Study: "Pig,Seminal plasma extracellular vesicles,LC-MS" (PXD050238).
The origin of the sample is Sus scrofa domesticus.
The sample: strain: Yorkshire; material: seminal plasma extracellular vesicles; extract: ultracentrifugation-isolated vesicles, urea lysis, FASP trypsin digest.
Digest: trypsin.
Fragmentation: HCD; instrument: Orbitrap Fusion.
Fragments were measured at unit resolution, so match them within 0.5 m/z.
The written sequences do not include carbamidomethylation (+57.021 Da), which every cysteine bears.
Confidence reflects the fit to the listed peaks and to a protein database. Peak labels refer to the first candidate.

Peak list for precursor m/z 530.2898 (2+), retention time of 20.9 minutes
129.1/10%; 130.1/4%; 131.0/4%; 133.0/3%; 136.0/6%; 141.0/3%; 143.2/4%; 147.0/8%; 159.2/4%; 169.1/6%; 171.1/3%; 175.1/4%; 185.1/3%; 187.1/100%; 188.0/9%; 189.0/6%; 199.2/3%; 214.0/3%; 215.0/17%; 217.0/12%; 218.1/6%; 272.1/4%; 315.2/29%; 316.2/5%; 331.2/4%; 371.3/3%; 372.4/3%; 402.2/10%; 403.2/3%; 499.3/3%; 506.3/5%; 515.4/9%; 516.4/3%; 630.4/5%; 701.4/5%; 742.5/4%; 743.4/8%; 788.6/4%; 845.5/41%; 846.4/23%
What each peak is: y_1 +K (147.0), y_3 +PA (315.2), y_4 +S (402.2), y_5 +L (515.4), y_7 +AN(+0.98) (701.4), y_8 +S (788.6), y_9 +G (845.5), b_2 +TL (215.0), b_3 +G (272.1), y_1-H2O (129.1), a_2 (187.1), a_4 (331.2), y_4 13C (403.2), y_5 13C (516.4), y_9 13C (846.4)
Interpretation: TLGSAN(+0.98)LSPAK
Certainty: strong, 95%
Modified residues: deamidation on N6
Formula: C45H78N12O17
Monoisotopic mass: 1058.5608 Da
Matched intensity: 69%
Order not fixed by the main ion series: T1-L2, A5-N6, P9-A10